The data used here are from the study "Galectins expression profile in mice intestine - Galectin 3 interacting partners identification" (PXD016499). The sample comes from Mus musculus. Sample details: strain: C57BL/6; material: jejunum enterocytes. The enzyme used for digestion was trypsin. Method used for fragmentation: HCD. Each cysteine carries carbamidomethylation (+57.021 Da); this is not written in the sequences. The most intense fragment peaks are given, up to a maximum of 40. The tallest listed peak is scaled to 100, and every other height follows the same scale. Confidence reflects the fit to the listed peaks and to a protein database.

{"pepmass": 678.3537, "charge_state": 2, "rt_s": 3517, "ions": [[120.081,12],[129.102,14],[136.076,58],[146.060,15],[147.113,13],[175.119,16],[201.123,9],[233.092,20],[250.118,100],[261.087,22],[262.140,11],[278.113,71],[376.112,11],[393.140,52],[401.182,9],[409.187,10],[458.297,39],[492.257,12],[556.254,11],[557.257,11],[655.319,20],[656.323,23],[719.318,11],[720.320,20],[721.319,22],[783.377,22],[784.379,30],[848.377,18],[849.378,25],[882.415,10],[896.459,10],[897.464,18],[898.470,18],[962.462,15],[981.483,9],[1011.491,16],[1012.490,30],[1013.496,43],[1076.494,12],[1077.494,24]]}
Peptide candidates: {"(+42.01)-GSFKYAWVLDK": 0.40, "something else": 0.60}
Precursor neutral mass: 1354.693 Da
Fragment assignments: 136.076 -> Imm-Y, 129.102 -> y1-H2O, 147.113 -> y1, 120.081 -> Imm-F, 262.140 -> y2, 882.415 -> b7, 981.483 -> b8